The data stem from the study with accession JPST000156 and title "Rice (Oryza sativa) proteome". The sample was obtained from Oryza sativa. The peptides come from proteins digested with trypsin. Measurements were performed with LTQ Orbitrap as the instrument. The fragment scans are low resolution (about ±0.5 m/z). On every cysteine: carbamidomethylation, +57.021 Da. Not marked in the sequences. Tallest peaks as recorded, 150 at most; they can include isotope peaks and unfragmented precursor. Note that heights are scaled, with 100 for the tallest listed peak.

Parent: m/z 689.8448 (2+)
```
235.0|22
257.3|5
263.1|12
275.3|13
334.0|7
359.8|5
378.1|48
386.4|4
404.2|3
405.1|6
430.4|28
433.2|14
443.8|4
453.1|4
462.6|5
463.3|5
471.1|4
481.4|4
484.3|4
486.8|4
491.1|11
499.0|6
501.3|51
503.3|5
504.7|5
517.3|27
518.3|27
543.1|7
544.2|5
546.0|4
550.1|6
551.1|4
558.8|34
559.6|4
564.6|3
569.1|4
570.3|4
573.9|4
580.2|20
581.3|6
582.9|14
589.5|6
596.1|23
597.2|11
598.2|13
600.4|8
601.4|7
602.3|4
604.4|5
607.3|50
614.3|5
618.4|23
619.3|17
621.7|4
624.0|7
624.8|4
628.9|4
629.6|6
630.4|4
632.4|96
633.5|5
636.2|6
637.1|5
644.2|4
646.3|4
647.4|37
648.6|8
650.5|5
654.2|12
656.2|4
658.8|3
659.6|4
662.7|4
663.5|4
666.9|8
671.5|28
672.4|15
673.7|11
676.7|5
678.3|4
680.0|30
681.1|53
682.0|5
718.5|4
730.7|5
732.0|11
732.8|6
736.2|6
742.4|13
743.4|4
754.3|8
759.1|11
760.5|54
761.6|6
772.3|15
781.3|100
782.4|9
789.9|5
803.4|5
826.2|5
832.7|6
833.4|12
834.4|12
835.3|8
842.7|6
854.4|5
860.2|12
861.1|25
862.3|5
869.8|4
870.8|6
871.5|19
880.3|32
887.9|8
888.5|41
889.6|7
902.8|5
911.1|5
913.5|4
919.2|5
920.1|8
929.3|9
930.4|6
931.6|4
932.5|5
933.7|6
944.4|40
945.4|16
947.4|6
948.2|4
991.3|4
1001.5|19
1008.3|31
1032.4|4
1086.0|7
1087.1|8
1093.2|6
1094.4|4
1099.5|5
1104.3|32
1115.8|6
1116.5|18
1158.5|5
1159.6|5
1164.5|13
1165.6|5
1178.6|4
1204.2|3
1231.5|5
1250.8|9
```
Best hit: DFDLQLENEKK - almost certain, 99%
Molecular formula: C60H95N15O22
Mass error: -1.9 ppm
Intensity explained: 31%
Bond coverage: 9 of 10
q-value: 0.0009
Precursor neutral mass: 1377.675 Da
Residues the ladder does not order: none
Assignments:
275.3  y2 +KK
404.2  y3 +E
518.3  y4 +N
647.4  y5 +E
760.5  y6 +L
888.5  y7 +Q
1001.5  y8 +L
558.8  y9^2 +D
632.4  y10^2 +F
263.1  b2 +DF
378.1  b3 +D
491.1  b4 +L
871.5  y7-NH3
463.3  a4
833.4  a7
501.3  y8^2 or y4-NH3
681.1  p-H2O^2
648.6  y5 M+1
761.6  y6 M+1
889.6  y7 M+1